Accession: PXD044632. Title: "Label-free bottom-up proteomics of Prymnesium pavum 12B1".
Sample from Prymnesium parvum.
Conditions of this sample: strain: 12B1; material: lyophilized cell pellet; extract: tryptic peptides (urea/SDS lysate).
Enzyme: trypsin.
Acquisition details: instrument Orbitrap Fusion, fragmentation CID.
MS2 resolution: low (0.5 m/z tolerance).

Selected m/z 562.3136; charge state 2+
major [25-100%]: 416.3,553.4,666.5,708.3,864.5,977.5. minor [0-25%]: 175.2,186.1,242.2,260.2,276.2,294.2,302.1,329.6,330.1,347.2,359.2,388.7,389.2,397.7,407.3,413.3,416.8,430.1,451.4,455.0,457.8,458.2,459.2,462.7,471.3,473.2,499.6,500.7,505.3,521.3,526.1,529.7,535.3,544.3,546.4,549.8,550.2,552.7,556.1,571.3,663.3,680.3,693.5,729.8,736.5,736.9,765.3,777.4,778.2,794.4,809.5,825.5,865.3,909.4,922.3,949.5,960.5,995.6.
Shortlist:
#1 (-17.03)-QAFQLHGVLK, 99%
Elemental formula: C53H82N14O13
Monoisotopic mass: 1122.6186 Da
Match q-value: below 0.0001
Organism: Prymnesium parvum
Neutral mass: 1122.613 Da
Stretches of unproven order: Q1-A2
Peak identities:
260.2 → y2
359.2 → y3
416.3 → y4
666.5 → y6
794.4 → y7
471.3 → y8++
330.1 → b3
458.2 → b4
571.3 → b5
708.3 → b6
765.3 → b7
864.5 → b8
977.5 → b9
242.2 → y2-H2O
535.3 → y5-H2O
777.4 → y7-NH3
995.6 → y9-NH3
302.1 → a3
430.1 → a4
680.3 → a6
949.5 → a9
459.2 → b4 isotope
778.2 → y7-NH3 isotope